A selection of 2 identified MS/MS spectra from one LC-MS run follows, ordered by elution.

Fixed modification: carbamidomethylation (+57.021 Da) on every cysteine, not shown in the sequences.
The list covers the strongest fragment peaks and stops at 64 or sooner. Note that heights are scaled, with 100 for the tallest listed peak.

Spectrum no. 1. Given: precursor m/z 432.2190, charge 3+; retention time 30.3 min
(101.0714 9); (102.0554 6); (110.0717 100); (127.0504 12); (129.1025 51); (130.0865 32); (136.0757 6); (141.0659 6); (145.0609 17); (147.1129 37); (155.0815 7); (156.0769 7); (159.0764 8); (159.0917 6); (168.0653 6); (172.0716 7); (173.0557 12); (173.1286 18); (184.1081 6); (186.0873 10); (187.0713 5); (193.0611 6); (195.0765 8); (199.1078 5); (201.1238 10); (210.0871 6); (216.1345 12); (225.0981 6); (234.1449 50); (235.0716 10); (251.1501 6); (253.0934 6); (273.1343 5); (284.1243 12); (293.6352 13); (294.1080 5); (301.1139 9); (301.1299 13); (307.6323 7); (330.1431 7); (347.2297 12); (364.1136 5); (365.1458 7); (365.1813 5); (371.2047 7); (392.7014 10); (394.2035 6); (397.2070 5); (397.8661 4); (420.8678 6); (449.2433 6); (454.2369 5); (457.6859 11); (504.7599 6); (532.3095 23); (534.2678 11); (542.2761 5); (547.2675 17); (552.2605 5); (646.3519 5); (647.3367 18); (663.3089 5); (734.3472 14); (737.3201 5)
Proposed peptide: NPGELHN(+0.98)GQISK
Confidence in the match: almost certain, 98%
Precursor mass error: +3.0 ppm
Peak identities: 147.1129 y1; 234.1449 y2; 347.2297 y3; 532.3095 y5; 647.3367 y6; 392.7014 y7++; 449.2433 y8++; 542.2761 y10++; 394.2035 y11+++; 129.1025 y1-H2O; 130.0865 y1-NH3; 216.1345 y2-H2O; 504.7599 y9-H2O++; 195.0765 b2-NH3; 184.1081 a2; 145.0609 internal-N(+0.98)G-CO; 155.0815 internal-PG; 159.0764 internal-GE-CO; 173.0557 internal-N(+0.98)G; 173.1286 internal-IS-CO; 186.0873 internal-GQ; 187.0713 internal-GE; 201.1238 internal-IS; 225.0981 internal-HN(+0.98)-CO; 251.1501 internal-LH; 253.0934 internal-HN(+0.98); 284.1243 internal-PGE; 301.1139 internal-N(+0.98)GQ; 397.2070 internal-PGEL; 534.2678 internal-PGELH; 101.0714 immonium Q; 102.0554 immonium E; 110.0717 immonium H

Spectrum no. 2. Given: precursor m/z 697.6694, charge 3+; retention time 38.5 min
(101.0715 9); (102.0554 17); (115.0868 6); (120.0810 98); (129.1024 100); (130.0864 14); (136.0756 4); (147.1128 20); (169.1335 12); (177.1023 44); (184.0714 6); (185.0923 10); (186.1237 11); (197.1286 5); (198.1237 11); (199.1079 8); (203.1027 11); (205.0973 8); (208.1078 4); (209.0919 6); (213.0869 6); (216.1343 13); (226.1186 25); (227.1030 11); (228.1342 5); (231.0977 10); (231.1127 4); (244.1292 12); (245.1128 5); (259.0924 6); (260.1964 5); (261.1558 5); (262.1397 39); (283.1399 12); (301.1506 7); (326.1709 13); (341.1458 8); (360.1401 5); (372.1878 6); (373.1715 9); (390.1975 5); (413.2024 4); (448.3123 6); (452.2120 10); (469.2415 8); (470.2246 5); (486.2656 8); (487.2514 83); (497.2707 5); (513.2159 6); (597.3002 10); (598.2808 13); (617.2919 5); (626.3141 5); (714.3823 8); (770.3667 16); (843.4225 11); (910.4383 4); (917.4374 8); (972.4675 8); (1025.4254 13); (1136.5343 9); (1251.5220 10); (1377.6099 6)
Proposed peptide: DGKPVESGFTTEEVQPQN(+0.98)K
Confidence in the match: highly likely, 85%
Could also be: DGKPVESGFTTEEVQPQ(+0.98)NK, less likely, 10%
Positional isomers that this scan does not fully resolve.
Precursor mass error: +2.9 ppm
Peak identities (best match): 147.1128 y1; 262.1397 y2; 390.1975 y3; 487.2514 y4; 244.1292 y4++; 714.3823 y6; 843.4225 y7; 972.4675 y8; 301.1506 b3; 497.2707 b5; 626.3141 b6; 770.3667 b8; 917.4374 b9; 1377.6099 b13; 129.1024 y1-H2O; 130.0864 y1-NH3; 245.1128 y2-NH3; 372.1878 y3-H2O; 373.1715 y3-NH3; 469.2415 y4-H2O; 470.2246 y4-NH3; 598.2808 y5-NH3; 283.1399 b3-H2O; 169.1335 internal-PV-CO; 177.1023 internal-GF-CO; 185.0923 internal-TT-H2O; 186.1237 internal-GK; 197.1286 internal-PV; 198.1237 internal-QP-CO; 203.1027 internal-TT; 205.0973 internal-GF; 213.0869 internal-TE-H2O; 226.1186 internal-QP; 228.1342 internal-VQ; 231.0977 internal-TE; 259.0924 internal-EE; 326.1709 internal-PVE; 341.1458 internal-PQN(+0.98); 360.1401 internal-TEE; 413.2024 internal-PVES; 617.2919 internal-PVESGF; 101.0715 immonium Q; 102.0554 immonium E; 120.0810 immonium F

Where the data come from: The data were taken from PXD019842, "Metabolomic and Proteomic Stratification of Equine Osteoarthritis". Organism(s): Equus caballus. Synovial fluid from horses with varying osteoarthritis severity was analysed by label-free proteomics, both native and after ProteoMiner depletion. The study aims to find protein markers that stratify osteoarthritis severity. Digestion enzyme: trypsin. What were the spectra measured on? Q Exactive.